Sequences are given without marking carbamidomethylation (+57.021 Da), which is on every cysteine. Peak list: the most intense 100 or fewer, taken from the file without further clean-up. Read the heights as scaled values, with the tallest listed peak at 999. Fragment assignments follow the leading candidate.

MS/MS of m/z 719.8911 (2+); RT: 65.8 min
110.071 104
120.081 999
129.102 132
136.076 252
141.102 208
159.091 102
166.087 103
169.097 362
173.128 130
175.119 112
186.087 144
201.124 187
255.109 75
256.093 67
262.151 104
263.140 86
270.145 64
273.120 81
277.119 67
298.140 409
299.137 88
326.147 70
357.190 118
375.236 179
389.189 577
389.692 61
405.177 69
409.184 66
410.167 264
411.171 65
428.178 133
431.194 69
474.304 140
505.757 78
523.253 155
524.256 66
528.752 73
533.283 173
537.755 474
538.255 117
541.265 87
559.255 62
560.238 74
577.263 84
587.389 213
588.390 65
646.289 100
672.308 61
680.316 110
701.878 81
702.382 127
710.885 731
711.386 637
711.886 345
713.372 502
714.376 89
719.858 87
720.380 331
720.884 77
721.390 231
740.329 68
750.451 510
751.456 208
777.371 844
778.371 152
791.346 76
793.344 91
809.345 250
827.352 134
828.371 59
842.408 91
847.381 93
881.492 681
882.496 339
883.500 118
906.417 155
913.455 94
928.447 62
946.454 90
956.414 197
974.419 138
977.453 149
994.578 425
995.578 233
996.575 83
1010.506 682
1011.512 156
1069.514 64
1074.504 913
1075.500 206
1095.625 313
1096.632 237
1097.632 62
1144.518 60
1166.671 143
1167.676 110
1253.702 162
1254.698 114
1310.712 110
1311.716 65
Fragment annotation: [(175.119, "y1"), (262.151, "y2"), (375.236, "y3"), (474.304, "y4"), (587.389, "y5"), (750.451, "y6"), (881.492, "y7"), (994.578, "y8"), (1095.625, "y9"), (1166.671, "y10"), (1253.702, "y11"), (1310.712, "y12"), (186.087, "b2"), (273.120, "b3"), (255.109, "b3-H2O"), (256.093, "b3-NH3"), (326.147, "b4-H2O"), (428.178, "b5-NH3"), (541.265, "b6-NH3"), (672.308, "b7-NH3"), (710.885, "precursor-H2O(2+)"), (136.076, "Imm-Y"), (588.390, "y5 iso1"), (711.386, "precursor-H2O(2+) iso1"), (711.886, "precursor-H2O(2+) iso2"), (751.456, "y6 iso1"), (882.496, "y7 iso1"), (883.500, "y7 iso2"), (995.578, "y8 iso1"), (996.575, "y8 iso2"), (1096.632, "y9 iso1"), (1097.632, "y9 iso2"), (1167.676, "y10 iso1"), (1254.698, "y11 iso1"), (1311.716, "y12 iso1")]
Best candidate: QGSATLMYLVLSR
Chance of being right: 99%
Modified residues: none; Elemental formula: C63H107N17O19S; Theoretical neutral mass: 1437.7650 Da; Mass error: +1.8 ppm; Bonds covered: 12 of 12; Residues whose order the peaks leave open: none

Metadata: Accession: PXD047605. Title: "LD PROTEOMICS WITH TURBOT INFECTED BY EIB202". The sample is from Scophthalmus maximus. The sample: material: liver lipid droplets; time: 48 hours post-injection; treatment: PBS injection (control). Digestion was done with trypsin. Data were collected with HCD fragmentation on Q Exactive HF.